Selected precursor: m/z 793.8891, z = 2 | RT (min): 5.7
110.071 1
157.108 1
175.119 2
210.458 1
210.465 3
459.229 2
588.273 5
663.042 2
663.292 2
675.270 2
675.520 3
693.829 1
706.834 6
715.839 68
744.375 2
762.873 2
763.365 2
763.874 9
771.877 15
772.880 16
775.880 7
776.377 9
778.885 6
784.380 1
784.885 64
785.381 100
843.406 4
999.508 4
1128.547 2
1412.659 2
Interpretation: RTSNERPGSGQGQGR
Confidence: 90%
PTMs: none | Elemental formula: C60H103N27O24 | Theoretical neutral mass: 1585.7669 Da | Intensity explained: 76% | Organism: Homo sapiens | Neutral mass: 1585.764 Da
Fragment ions:
- 157.11: y1-H2O
- 175.12: y1
- 459.23: b4
- 588.27: b5
- 706.83: b14^2
- 715.84: y14^2
- 744.38: b6
- 784.89: parent-H2O^2
- 785.38: parent-NH3^2
- 843.41: y9
- 999.51: y10
- 1128.55: y11
- 1412.66: b14

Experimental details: The sample was prepared from Homo sapiens. Recorded for this sample: strain: U2OS; material: cells; extract: SUMO-modified peptides enriched; method: Q Exactive HF, fractionated; fraction: fraction 4. Peptides were generated by digestion with trypsin. Peptide fragmentation: HCD.